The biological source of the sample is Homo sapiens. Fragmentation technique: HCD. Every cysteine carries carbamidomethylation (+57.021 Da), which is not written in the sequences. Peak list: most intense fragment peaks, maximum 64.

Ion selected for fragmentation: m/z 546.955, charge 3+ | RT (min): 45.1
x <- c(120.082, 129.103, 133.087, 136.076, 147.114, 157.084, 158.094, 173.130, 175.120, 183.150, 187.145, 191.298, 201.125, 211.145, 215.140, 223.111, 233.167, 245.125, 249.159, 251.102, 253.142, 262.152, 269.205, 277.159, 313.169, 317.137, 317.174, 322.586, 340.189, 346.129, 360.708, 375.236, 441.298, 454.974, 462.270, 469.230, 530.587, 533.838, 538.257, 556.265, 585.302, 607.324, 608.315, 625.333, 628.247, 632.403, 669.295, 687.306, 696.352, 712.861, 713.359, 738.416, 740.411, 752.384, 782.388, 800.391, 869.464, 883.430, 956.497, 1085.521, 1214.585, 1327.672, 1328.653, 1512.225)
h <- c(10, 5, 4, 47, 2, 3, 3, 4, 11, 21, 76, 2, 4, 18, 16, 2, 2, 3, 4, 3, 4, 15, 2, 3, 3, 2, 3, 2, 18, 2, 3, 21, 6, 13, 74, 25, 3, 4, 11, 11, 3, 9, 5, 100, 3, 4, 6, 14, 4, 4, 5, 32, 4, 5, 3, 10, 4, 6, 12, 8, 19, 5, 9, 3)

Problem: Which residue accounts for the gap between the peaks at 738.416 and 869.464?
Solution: Gap: 131.048 | Match: methionine (M) | Residue mass: 131.040

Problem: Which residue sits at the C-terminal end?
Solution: R (arginine).

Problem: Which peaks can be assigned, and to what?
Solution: 175.120 is y1 +R, 262.152 is y2 +S, 375.236 is y3 +I, 462.270 is y4 +S, 625.333 is y5 +Y, 313.169 is y5(2+), 738.416 is y6 +L, 869.464 is y7 +M, 956.497 is y8 +S, 1214.585 is y10 +EE, 1327.672 is y11 +L, 712.861 is y12(2+) +P, 215.140 is b2 +TL, 158.094 is y1-NH3, 245.125 is y2-NH3, 607.324 is y5-H2O, 360.708 is y6-H2O(2+), 752.384 is b7-H2O, 883.430 is b8-H2O, 187.145 is a2, 173.130 is int SI-CO, 183.150 is int LP-CO, 201.125 is int SI, 211.145 is int LP, 223.111 is int YS-CO, 251.102 is int YS, 340.189 is int PLE, 346.129 is int EES, 469.230 is int PLEE, 556.265 is int PLEES, 687.306 is int PLEESM, 136.076 is immonium Y, 713.359 is y12(2+) M+1

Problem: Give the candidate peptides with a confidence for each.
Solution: TLPLEESMLYSISR
Match confidence: 99%
Other possibilities: none

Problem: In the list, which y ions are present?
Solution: y1, y2, y3, y4, y5, y6, y7, y8, y10, y11 and y12.

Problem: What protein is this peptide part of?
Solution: Glycoprotein integral membrane protein 1 (GINM1, Q9NU53), residues 168 to 181.